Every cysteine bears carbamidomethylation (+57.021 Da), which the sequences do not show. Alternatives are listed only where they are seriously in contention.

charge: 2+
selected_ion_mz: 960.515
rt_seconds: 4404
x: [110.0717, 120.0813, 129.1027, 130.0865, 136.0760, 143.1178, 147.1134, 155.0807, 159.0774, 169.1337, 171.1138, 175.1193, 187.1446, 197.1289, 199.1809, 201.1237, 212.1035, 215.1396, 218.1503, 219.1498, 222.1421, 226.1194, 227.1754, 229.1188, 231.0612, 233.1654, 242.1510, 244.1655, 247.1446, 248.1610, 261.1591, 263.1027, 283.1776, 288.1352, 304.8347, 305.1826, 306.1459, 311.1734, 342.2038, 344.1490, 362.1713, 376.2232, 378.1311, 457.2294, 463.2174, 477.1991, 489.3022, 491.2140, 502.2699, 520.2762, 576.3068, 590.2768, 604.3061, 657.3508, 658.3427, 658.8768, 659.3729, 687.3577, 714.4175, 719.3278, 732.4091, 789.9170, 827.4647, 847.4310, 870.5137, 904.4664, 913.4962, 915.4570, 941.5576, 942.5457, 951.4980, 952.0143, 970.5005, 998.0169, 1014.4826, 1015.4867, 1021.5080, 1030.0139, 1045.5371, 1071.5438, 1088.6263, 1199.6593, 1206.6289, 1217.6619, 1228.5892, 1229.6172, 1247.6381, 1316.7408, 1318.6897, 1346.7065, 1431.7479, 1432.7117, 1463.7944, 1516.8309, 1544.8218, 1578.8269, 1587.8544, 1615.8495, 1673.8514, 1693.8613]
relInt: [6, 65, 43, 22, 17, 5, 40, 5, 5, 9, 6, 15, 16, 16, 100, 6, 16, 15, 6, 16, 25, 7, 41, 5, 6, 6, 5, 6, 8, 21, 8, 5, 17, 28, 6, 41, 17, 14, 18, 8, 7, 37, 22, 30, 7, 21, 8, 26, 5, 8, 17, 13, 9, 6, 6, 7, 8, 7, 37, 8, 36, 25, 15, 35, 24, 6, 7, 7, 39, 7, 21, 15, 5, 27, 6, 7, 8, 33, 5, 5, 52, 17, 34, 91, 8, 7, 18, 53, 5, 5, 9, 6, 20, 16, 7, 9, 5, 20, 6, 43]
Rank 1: LIDDFVEFARPQIAGTK
Confidence: firm, 99%
Theoretical neutral mass: 1919.0153 Da
Backbone bonds with an ion: 14 of 16
From protein: DCN1-like protein 1 (DCUN1D1, Q96GG9)
Species: Homo sapiens
Residues the ladder does not order: P11-Q12
Fragment matches:
mz,ion
147.1134,y1
248.1610,y2
305.1826,y3
376.2232,y4
489.3022,y5
714.4175,y7
870.5137,y8
941.5576,y9
1088.6263,y10
1217.6619,y11
1316.7408,y12
658.8768,y12 2+
1463.7944,y13
732.4091,y13 2+
1578.8269,y14
789.9170,y14 2+
1693.8613,y15
847.4310,y15 2+
227.1754,b2
342.2038,b3
457.2294,b4
604.3061,b5
1206.6289,b10
1431.7479,b12
1544.8218,b13
1615.8495,b14
129.1027,y1-H2O
130.0865,y1-NH3
1199.6593,y11-H2O
199.1809,a2
576.3068,a5
1516.8309,a13
1587.8544,a14
951.4980,p-H2O 2+
952.0143,p-NH3 2+
159.0774,int GT
201.1237,int ID-CO
219.1498,int FV-CO
226.1194,int PQ
229.1188,int ID
231.0612,int DD
242.1510,int QI
247.1446,int FV
263.1027,int DF
344.1490,int IDD
362.1713,int DFV
378.1311,int DDF
477.1991,int DDFV
491.2140,int IDDF
120.0813,Imm-F
659.3729,y12 2+ isotope

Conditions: Species sampled: Homo sapiens. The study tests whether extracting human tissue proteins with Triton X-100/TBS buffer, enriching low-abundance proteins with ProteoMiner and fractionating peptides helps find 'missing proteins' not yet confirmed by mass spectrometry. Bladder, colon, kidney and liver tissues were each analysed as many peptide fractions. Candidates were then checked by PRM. The sample: material: liver tissue; method: LC-MS/MS, Q Exactive HF. MS2 fragmentation method: HCD.